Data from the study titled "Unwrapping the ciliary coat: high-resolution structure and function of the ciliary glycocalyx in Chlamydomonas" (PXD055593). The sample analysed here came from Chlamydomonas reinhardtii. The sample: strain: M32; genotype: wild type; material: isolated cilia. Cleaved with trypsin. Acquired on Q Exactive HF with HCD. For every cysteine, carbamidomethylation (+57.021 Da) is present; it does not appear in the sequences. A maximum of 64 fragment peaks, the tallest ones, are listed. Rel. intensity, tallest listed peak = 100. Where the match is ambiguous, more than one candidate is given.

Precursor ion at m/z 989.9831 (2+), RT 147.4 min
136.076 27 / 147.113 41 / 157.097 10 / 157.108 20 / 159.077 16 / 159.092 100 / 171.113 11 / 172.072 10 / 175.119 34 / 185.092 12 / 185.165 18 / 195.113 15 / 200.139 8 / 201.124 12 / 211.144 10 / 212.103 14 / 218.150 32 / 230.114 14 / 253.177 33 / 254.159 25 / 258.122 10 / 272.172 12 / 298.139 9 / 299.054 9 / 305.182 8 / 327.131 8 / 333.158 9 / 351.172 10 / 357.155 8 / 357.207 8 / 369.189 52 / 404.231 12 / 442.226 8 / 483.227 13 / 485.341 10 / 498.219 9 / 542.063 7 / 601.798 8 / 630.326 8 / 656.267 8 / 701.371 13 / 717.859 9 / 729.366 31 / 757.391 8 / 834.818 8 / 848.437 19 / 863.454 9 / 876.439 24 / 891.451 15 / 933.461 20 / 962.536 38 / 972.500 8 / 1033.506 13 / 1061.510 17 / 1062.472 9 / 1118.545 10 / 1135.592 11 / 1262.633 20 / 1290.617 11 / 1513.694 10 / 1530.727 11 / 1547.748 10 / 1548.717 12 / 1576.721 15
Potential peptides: {"RPDNFVFGQTGAGNNWAK": "99%"}
Formula: C88H127N27O26
Precursor mass error: +3.6 ppm
Share of listed intensity explained: 49%
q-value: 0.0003
Termini: one end was not made by the enzyme
Peak identities:
y1: 147.11
Imm-W: 159.09
y2-H2O: 200.14
y2-NH3: 201.12
TGA-H2O internal: 212.10
y2: 218.15
TGA internal: 230.11
b2: 254.16
PDN internal: 327.13
FGQ internal: 333.16
b3-H2O: 351.17
b3: 369.19
y3: 404.23
b4: 483.23
a6: 701.37
b6: 729.37
a7: 848.44
b7: 876.44
b8: 933.46
b9: 1061.51
a12: 1262.63
b12: 1290.62